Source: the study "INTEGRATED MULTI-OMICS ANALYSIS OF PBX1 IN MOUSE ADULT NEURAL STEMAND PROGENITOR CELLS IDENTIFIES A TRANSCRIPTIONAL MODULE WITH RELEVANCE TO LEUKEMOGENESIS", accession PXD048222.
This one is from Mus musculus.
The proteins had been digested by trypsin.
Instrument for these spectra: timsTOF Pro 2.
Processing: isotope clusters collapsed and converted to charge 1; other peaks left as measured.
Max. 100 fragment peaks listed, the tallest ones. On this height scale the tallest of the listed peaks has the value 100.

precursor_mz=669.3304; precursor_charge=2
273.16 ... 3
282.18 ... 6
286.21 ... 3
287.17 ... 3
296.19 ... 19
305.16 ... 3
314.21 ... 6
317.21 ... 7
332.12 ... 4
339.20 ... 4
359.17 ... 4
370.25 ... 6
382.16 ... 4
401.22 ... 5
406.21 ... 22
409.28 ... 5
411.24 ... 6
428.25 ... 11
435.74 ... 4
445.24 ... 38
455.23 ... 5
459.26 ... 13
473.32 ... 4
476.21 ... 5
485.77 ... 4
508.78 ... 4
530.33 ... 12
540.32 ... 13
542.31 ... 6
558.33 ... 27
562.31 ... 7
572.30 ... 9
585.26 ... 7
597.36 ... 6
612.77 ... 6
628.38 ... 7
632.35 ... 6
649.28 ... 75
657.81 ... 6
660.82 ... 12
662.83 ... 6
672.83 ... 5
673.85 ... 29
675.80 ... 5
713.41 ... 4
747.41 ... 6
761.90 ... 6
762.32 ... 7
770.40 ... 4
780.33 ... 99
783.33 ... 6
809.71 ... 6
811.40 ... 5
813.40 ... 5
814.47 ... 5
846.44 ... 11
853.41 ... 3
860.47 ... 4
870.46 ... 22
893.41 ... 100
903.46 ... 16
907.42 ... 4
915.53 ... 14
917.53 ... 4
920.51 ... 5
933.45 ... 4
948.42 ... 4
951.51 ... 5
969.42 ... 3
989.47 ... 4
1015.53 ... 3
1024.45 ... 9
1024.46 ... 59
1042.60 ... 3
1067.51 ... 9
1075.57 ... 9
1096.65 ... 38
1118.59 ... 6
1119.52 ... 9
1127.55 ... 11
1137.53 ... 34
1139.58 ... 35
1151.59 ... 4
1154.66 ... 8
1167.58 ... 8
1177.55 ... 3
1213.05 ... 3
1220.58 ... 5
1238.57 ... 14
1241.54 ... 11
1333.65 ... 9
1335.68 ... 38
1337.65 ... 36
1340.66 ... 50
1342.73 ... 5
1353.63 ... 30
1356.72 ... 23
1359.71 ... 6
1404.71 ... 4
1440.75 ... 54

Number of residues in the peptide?
The peptide has 12 residues.

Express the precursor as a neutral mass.
Result 1336.646 Da; calc: (m/z − 1.00728) × 2.

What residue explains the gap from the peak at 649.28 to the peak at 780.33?
The gap is 131.05, which matches methionine (M), residue mass 131.04.

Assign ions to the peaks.
286.21 (a3), 296.19 (b3-H2O), 314.21 (b3), 406.21 (y4), 445.24 (b4), 459.26 (internal TLML), 530.33 (a5), 540.32 (b5-H2O), 558.33 (b5), 649.28 (y6), 660.82 (parent-NH3^2), 762.32 (y7-H2O), 780.33 (y7), 893.41 (y8), 989.47 (b9), 1024.46 (y9), 1119.52 (y10-H2O), 1137.53 (y10), 1220.58 (y11-H2O), 1238.57 (y11), 1337.65 (parent)

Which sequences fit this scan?
VTLMLMDQGSSR (confident)

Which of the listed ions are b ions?
b3, b4, b5 and b9.